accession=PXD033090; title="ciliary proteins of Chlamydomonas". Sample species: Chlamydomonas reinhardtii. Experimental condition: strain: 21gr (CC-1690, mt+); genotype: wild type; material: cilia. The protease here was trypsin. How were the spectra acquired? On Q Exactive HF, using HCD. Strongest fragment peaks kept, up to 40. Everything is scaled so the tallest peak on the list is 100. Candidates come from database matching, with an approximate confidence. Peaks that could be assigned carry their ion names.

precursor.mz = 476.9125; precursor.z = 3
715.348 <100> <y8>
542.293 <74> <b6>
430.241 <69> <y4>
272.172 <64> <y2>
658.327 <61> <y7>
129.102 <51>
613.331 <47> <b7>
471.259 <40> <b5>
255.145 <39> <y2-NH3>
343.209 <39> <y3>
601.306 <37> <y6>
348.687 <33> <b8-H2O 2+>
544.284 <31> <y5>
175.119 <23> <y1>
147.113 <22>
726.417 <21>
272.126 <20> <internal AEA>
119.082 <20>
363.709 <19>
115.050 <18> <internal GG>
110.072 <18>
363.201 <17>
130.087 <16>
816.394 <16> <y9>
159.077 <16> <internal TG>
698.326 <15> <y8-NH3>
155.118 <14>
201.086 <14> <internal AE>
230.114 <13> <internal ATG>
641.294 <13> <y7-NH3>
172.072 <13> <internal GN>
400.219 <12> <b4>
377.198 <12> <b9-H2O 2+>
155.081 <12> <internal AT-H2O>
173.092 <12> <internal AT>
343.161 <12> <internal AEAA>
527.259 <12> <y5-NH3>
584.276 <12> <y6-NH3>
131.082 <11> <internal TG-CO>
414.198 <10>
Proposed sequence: KAEAAAATGGGNSAPR
Match confidence: secure
Not ruled out: nothing close
PTMs: none
Chemical formula: C57H97N21O22
Theoretical neutral mass: 1427.7117 Da
Backbone bonds with an ion: 12 of 15
Species: Chlamydomonas reinhardtii